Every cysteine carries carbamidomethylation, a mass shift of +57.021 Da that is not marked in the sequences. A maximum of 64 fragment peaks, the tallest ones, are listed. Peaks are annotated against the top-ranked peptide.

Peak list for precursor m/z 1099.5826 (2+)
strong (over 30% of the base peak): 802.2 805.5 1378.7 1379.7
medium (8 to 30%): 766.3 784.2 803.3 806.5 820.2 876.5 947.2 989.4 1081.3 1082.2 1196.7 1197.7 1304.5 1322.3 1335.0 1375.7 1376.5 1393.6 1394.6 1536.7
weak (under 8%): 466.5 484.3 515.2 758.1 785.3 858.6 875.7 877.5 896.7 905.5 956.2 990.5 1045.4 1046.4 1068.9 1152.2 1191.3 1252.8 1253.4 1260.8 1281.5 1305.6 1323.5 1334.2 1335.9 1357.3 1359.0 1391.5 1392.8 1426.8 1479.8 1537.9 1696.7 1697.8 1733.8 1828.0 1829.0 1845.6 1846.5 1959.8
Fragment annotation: y7 = 805.5, y8 +A = 876.5, y9 +L = 989.4, y11 +EY = 1281.5, y12 +P = 1378.7, y13 +T = 1479.8, y14 +G = 1536.7, y15 +C = 1696.7, y16++ +L = 905.5, y17++ +T = 956.2, b7 = 820.2, b11 = 1322.3, b12 +A = 1393.6, y8-H2O = 858.6, y17-H2O++ = 947.2, b4-H2O = 484.3, b7-H2O = 802.2, b10-H2O = 1191.3, b11-H2O = 1304.5, b12-H2O = 1375.7, b7-H2O isotope = 803.3, y7 isotope = 806.5, y8 isotope = 877.5, y9 isotope = 990.5, b11-H2O isotope = 1305.6, b12-H2O isotope = 1376.5, y12 isotope = 1379.7, y15 isotope = 1697.8
Match: TWTLCGTPEYLAPEIILSK(+6)
Match probability: 99%
Modified residues: a heavy SILAC label on K19 | Monoisotopic mass: 2197.1436 Da | Cleavages seen: 10 of 18 | Order not shown by the fragments: T1-W2, E9-Y10, P13-K19

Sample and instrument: In terms of species, the sample is from Mus musculus. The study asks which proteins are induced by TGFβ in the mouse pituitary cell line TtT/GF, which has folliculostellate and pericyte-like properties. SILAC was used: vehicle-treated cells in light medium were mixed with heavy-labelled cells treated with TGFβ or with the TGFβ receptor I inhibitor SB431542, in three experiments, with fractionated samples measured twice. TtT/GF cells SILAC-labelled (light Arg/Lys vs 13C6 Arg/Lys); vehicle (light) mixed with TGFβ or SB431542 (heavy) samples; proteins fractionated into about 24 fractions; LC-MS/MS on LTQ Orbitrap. Recorded for this sample: strain: TtT/GF; material: cultured cells; silac mix: vehicle (light) and SB431542 TGFβ receptor I inhibitor (heavy); fraction: fraction 4. enzyme=trypsin. Mass spectrometer: LTQ Orbitrap. Low-resolution MS/MS; allow 0.5 m/z on fragment masses.